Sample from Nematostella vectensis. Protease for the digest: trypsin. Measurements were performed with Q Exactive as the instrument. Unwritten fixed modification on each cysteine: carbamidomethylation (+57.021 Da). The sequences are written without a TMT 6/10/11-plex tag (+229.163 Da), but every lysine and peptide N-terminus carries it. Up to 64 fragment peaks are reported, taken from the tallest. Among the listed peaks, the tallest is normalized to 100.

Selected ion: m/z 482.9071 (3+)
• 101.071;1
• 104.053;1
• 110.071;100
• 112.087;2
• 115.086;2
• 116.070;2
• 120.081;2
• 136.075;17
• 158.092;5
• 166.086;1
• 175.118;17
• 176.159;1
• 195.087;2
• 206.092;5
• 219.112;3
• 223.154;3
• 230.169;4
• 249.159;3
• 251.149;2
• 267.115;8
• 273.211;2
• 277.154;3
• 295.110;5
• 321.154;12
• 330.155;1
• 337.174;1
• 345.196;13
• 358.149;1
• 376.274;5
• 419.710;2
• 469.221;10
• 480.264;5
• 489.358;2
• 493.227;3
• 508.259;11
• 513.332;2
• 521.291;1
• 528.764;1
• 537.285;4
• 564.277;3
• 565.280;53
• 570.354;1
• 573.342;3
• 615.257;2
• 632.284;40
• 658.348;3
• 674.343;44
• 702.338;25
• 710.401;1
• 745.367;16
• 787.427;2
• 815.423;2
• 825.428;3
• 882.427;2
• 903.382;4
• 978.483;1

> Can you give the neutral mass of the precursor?
Subtract 1.00728 from the m/z and multiply the result by 3: 1445.699 Da.

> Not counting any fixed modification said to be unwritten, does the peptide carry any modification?
None.

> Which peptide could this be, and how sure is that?
- DYGHIYMYR (confident, 99%)

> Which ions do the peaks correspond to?
y1+ (175.118), y3+ (469.221), y4+ (632.284), y5+ (745.367), y6+ (882.427), b1+ (345.196), b2+ (508.259), b3+ (565.280), b4+ (702.338), b5+ (815.423), b6+ (978.483), y1-NH3+ (158.092), y2-NH3+ (321.154), y4-NH3+ (615.257), a2+ (480.264), a3+ (537.285), a4+ (674.343), a5+ (787.427), internal-GH (195.087), internal-HI-CO (223.154), internal-IY-CO (249.159), internal-HI (251.149), internal-YM-CO (267.115), internal-IY (277.154), internal-YM (295.110), internal-YGH (358.149), Imm-M (104.053), Imm-H (110.071), Imm-R-NH3 (112.087), Imm-Y (136.075), cleaved tag (230.169)

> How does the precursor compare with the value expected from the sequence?
Taking 482.9061 as the calculated m/z, the error equals +2.1 ppm.